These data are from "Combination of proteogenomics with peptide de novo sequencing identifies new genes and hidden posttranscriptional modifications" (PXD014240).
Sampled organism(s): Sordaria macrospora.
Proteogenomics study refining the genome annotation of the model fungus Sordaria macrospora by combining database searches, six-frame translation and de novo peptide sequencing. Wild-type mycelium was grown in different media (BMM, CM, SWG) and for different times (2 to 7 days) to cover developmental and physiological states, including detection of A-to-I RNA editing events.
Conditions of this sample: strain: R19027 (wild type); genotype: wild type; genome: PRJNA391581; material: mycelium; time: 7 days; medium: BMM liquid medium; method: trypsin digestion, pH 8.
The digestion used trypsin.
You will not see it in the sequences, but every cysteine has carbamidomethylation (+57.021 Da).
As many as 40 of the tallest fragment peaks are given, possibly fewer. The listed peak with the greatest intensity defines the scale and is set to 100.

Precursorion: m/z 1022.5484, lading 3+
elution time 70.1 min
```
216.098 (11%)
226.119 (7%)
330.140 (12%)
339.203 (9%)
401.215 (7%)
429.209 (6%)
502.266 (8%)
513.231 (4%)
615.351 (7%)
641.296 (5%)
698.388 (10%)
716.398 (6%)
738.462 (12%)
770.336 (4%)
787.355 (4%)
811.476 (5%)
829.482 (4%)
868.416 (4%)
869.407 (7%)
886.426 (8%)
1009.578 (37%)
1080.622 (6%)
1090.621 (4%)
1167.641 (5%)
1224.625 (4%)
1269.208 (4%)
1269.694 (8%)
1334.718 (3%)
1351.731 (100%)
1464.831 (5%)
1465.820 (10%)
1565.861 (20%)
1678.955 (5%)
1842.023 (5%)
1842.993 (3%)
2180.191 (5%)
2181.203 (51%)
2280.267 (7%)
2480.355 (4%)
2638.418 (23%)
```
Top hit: NTGGVTGAEVPQLYITLPSSAPSSPPKQLR (prob. 90%)
Share of listed intensity explained: 71%; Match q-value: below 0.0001; Source protein: Beta-glucosidase cel3A (SMACR_05638, A0A8S8ZIP8); Position in protein: 645-674; Observed mass: 3064.623 Da
Peak identities:
```
216.098 (11%) "b2"
226.119 (7%) "internal-PQ"
330.140 (12%) "b4"
339.203 (9%) "internal-PQL"
401.215 (7%) "a5"
429.209 (6%) "b5"
502.266 (8%) "internal-PQLY"
513.231 (4%) "b6-17"
615.351 (7%) "internal-PQLYI"
641.296 (5%) "b8-17"
698.388 (10%) "unknown"
716.398 (6%) "internal-PQLYIT"
738.462 (12%) "y6"
770.336 (4%) "b9-17"
787.355 (4%) "b9"
811.476 (5%) "unknown"
829.482 (4%) "unknown"
868.416 (4%) "b10-18"
869.407 (7%) "b10-17"
886.426 (8%) "b10"
1009.578 (37%) "y9"
1080.622 (6%) "y10"
1090.621 (4%) "y20(2+)"
1167.641 (5%) "y11"
1224.625 (4%) "b13"
1269.208 (4%) "unknown"
1269.694 (8%) "unknown"
1334.718 (3%) "y13-17"
1351.731 (100%) "y13"
1464.831 (5%) "y14"
1465.820 (10%) "unknown"
1565.861 (20%) "y15"
1678.955 (5%) "y16"
1842.023 (5%) "y17"
1842.993 (3%) "unknown"
2180.191 (5%) "y20"
2181.203 (51%) "unknown"
2280.267 (7%) "unknown"
2480.355 (4%) "unknown"
2638.418 (23%) "unknown"
```